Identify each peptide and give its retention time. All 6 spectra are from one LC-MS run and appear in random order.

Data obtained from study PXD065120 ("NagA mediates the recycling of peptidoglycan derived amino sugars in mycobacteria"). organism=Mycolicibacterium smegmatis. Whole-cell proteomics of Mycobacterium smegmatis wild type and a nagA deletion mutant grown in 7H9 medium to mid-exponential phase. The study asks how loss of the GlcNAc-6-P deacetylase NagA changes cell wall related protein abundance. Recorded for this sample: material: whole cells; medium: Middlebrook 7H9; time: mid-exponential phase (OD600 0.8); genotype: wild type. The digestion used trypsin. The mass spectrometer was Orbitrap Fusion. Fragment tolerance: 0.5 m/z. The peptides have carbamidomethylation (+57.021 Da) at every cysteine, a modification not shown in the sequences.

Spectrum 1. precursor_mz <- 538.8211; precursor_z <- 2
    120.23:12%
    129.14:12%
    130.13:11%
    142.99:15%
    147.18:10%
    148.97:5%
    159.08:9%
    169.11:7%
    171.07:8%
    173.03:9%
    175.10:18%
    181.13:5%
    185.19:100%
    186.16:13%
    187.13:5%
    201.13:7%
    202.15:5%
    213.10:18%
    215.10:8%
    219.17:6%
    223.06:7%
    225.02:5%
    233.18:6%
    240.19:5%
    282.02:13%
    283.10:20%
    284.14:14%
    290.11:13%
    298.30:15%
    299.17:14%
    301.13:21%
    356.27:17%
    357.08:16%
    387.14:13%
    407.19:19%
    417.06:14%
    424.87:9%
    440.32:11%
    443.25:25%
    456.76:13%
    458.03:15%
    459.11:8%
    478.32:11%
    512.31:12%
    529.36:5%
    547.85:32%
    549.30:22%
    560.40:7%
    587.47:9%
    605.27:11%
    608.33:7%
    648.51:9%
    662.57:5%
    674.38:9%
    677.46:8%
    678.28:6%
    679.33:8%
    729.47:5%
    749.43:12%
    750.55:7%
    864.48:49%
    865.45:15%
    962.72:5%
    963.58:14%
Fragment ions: 147.18 (y1 +K), 407.19 (y3 +FL), 478.32 (y4 +A), 549.30 (y5 +A), 749.43 (y7 +SI), 864.48 (y8 +D), 963.58 (y9 +V), 213.10 (b2 +IV), 129.14 (y1-18), 185.19 (a2), 387.14 (a4), 750.55 (y7 M+1), 865.45 (y8 M+1)
Best match: IVDSIAAFLK, probability 99%
Recorded at 85.1 min

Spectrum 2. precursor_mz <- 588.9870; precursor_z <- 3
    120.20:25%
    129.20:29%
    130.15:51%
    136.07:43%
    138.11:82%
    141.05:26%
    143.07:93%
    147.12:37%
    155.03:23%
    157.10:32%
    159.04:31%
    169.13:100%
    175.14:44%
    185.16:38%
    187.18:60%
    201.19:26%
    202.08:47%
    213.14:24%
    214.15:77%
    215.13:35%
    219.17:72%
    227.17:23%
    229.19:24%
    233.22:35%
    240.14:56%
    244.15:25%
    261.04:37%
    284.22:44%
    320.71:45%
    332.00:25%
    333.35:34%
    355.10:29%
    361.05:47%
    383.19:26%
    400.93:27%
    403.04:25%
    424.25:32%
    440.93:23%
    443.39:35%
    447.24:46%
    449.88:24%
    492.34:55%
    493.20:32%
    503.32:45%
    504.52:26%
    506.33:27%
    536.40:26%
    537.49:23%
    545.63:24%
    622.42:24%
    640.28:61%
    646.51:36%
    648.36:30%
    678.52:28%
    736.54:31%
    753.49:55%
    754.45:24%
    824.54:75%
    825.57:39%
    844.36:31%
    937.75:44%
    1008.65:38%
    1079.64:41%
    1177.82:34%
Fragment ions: 147.12 (y1 +K), 333.35 (y2 +W), 503.32 (y4 +GL), 640.28 (y5 +H), 320.71 (y5(2+)), 753.49 (y6 +L), 824.54 (y7 +A), 1008.65 (y9 +AI), 1079.64 (y10 +A), 646.51 (y12(2+) +DP), 143.07 (b2 +AA), 214.15 (b3 +A), 129.20 (y1-18), 622.42 (y5-18), 159.04 (imm. W), 754.45 (y6 M+1), 825.57 (y7 M+1)
Best match: AAAM[Oxidation]LDPAAIALHGLWK, probability 99%
Recorded at 89.3 min

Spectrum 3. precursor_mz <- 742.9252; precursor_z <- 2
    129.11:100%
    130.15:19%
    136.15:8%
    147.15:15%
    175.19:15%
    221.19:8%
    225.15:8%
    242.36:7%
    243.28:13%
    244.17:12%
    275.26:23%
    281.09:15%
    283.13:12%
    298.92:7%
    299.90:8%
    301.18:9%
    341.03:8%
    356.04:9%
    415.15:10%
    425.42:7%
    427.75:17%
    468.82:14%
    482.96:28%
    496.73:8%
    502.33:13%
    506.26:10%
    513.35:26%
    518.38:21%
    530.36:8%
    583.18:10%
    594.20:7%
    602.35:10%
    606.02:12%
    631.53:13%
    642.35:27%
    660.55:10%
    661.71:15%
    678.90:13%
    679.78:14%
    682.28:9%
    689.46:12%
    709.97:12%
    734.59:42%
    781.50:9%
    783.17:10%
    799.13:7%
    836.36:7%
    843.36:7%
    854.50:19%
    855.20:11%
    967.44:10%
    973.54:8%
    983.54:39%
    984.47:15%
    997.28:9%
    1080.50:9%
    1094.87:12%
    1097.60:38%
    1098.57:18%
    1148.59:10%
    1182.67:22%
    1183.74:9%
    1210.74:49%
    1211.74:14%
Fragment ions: 147.15 (y1 +K), 275.26 (y2 +K), 502.33 (y4 +NL), 631.53 (y5 +E), 513.35 (b4), 642.35 (b5 +E), 854.50 (b7 +VL), 983.54 (b8 +E), 1097.60 (b9 +N), 1210.74 (b10 +L), 606.02 (b10(2+)), 836.36 (b7-18), 1080.50 (b9-17), 129.11 (a1), 242.36 (a2), 1182.67 (a10), 984.47 (b8 M+1), 1098.57 (b9 M+1), 1211.74 (b10 M+1)
Best match: RIQDEVLENLKK, probability 99%
Recorded at 38.7 min

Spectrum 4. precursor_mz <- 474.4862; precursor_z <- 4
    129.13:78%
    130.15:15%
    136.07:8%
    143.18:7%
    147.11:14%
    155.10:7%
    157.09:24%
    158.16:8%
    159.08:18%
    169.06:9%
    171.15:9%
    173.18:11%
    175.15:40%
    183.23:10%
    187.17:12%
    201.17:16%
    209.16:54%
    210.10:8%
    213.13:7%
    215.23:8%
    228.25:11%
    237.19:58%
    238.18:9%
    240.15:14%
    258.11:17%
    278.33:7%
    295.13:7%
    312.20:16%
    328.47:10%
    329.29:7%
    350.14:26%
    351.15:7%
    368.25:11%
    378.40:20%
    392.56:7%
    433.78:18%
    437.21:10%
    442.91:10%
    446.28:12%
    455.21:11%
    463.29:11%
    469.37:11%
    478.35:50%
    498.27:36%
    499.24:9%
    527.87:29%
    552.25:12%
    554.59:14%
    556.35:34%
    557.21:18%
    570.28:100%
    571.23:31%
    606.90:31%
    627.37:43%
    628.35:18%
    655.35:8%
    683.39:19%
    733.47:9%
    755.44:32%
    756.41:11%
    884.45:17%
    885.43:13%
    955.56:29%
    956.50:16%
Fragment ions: 175.15 (y1 +R), 312.20 (y2 +H), 498.27 (y3 +W), 627.37 (y4 +E), 755.44 (y5 +K), 378.40 (y5(2+)), 884.45 (y6 +E), 955.56 (y7 +A), 478.35 (y7(2+)), 527.87 (y8(2+) +V), 556.35 (y9(2+) +G), 606.90 (y10(2+) +T), 237.19 (b2 +HV), 368.25 (b3 +M), 455.21 (b4 +S), 228.25 (b4(2+)), 570.28 (b5 +D), 683.39 (b6 +I), 295.13 (y2-17), 350.14 (b3-18), 437.21 (b4-18), 552.25 (b5-18), 209.16 (a2), 157.09 (y1-18 or y2(2+)), 442.91 (y6(2+) or y11(3+)), 159.08 (imm. W), 351.15 (b3-18 M+1), 499.24 (y3 M+1), 571.23 (b5 M+1), 628.35 (y4 M+1), 756.41 (y5 M+1), 956.50 (y7 M+1)
Best match: HVMSDITGVAEKEWHR, probability 99%
Recorded at 44.4 min

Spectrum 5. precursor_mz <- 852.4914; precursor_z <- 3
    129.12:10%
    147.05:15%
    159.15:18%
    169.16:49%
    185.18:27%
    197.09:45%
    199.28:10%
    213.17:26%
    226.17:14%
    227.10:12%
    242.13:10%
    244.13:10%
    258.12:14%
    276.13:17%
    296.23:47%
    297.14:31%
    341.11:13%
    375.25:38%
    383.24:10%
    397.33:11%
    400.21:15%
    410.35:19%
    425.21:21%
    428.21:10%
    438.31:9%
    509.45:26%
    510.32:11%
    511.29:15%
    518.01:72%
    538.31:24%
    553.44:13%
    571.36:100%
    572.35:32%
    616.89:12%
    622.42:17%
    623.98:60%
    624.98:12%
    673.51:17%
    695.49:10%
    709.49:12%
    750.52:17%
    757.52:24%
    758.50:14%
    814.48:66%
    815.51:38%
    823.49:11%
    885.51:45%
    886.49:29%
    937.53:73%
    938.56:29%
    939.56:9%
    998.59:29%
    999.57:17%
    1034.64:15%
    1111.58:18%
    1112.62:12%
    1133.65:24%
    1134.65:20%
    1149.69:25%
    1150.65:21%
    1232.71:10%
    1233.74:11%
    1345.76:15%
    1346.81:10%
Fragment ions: 147.05 (y1 +K), 276.13 (y2 +E), 375.25 (y3 +V), 571.36 (y5 +PV), 757.52 (y6 +W), 814.48 (y7 +G), 885.51 (y8 +A), 998.59 (y9 +L), 1111.58 (y10 +L), 213.17 (b2 +VL), 438.31 (b5 +PGA), 509.45 (b6 +A), 622.42 (b7 +L), 750.52 (b8 +Q), 1034.64 (b11 +GNL), 518.01 (b11(2+)), 1149.69 (b12 +D), 623.98 (b13(2+) +P), 1345.76 (b14 +V), 673.51 (b14(2+)), 129.12 (y1-18), 553.44 (y5-18), 185.18 (a2), 410.35 (a5), 159.15 (imm. W), 510.32 (b6 M+1), 572.35 (y5 M+1), 758.50 (y6 M+1), 815.51 (y7 M+1), 886.49 (y8 M+1), 999.57 (y9 M+1), 1112.62 (y10 M+1), 1150.65 (b12 M+1), 1346.81 (b14 M+1)
Best match: VLPGAALQGNLDPVVLLAGWPVVEK, probability 99%
Recorded at 108.8 min

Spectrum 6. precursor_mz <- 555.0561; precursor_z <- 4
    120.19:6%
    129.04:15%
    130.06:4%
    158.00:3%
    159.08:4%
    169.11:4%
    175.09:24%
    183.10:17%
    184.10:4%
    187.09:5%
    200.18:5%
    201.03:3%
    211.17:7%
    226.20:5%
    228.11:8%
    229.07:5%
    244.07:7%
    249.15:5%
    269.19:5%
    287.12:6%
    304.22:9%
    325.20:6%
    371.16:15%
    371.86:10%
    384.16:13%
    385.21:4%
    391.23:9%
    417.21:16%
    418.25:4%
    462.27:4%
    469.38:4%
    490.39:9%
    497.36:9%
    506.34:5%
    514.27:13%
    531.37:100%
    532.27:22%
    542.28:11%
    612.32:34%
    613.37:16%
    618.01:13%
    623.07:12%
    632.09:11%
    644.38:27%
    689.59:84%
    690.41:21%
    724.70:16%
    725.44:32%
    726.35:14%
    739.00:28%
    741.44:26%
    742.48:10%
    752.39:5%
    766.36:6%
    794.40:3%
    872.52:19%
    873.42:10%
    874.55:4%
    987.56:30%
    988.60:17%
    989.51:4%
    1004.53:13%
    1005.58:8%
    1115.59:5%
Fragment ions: 175.09 (y1 +R), 304.22 (y2 +E), 417.21 (y3 +L), 531.37 (y4 +N), 644.38 (y5 +I), 741.44 (y6 +P), 371.16 (y6(2+)), 384.16 (b3 +RVQ), 497.36 (b4 +L), 249.15 (b4(2+)), 612.32 (b5 +D), 725.44 (b6 +L), 872.52 (b7 +F), 987.56 (b8 +D), 1115.59 (b9 +K), 632.09 (b10(2+) +F), 689.59 (b11(2+) +D), 739.00 (b12(2+) +V), 158.00 (y1-17), 287.12 (y2-17), 514.27 (y4-17), 794.40 (y13-18(2+)), 623.07 (b10-18(2+)), 228.11 (a2), 129.04 (a1 or b2(2+)), 120.19 (imm. F), 385.21 (b3 M+1), 418.25 (y3 M+1), 532.27 (y4 M+1), 613.37 (b5 M+1), 726.35 (b6 M+1), 742.48 (y6 M+1), 873.42 (b7 M+1), 988.60 (b8 M+1)
Best match: RVQLDLFDKFDVPINLER, probability 99%
Recorded at 92.6 min